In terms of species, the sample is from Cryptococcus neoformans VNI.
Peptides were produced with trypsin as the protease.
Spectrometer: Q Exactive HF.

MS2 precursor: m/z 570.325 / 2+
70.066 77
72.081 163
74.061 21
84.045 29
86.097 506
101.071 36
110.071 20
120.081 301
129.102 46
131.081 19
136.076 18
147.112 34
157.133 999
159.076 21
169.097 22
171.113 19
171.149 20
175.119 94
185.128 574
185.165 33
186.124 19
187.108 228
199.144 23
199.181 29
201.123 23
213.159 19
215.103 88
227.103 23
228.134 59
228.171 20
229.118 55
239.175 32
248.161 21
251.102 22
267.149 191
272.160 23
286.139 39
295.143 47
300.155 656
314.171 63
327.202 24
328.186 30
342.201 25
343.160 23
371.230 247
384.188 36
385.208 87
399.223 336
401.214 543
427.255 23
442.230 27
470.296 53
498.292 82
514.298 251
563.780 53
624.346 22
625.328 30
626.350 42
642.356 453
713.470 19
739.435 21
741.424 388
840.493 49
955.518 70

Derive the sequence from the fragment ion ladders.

The precursor has m/z 570.325 and charge 2+, which gives a neutral mass of 1138.635 Da.

Here is the y series, read from the C-terminus and starting from water plus a proton (19.018):
y1 175.119: +156.101 = R
y3 401.214: +226.095 = possibly E + P
y4 514.298: +113.084 = L/I
y5 642.356: +128.058 = Q
y6 741.424: +99.068 = V
y7 840.493: +99.069 = V
y8 955.518: +115.025 = D
Interval from the last y ion to the full peptide (MH+): 184.12 = possibly A + L/I

Stepping through the b ions from the N-terminus, beginning from a proton (1.007):
b2 185.128: +184.121 = possibly A + L/I
b3 300.155: +115.027 = D
b4 399.223: +99.068 = V
b5 498.292: +99.069 = V
b6 626.350: +128.058 = Q
b7 739.435: +113.085 = L/I
Last b ion to MH+ minus water: 382.20 = a gap of unknown composition

These steps get as far as [184.121]DVVQL[226.095]R, leaving the gaps open. Read L as L or I.

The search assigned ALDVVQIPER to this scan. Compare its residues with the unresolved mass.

The gap of 184.121 is AL, calculated 184.121.
The gap of 226.095 is PE, calculated 226.095.
The peptide's calculated mass is 1138.635 Da.

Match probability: 99%
Fragment annotation: a2 = 157.133 | b3 = 300.155 | b2 = 185.128 | y3 = 401.214 | imm(L/I) = 86.097 | y5 = 642.356 | y6 = 741.424 | b4 = 399.223 | y4 = 514.298 | a4 = 371.230 | int(DV-CO) = 187.108 | imm(V) = 72.081 | y1 = 175.119 | int(DV) = 215.103 | b5 = 498.292 | imm(P) = 70.066 | y8 = 955.518 | int(DVV) = 314.171 | int(VQ) = 228.134 | int(LD) = 229.118 | a5 = 470.296 | y7 = 840.493 | b6 = 626.350 | imm(Q) = 101.071 | y3-NH3 = 384.188 | int(LDV) = 328.186 | y5-NH3 = 625.328 | imm(E-H2O) = 84.045 | int(DVVQ) = 442.230 | int(VVQ) = 327.202 | int(VV) = 199.144 | int(LD-CO) = 201.123 | a3 = 272.160 | int(PE) = 227.103 | int(LDVV) = 427.255 | y5-H2O = 624.346 | b7 = 739.435 | int(VV-CO) = 171.149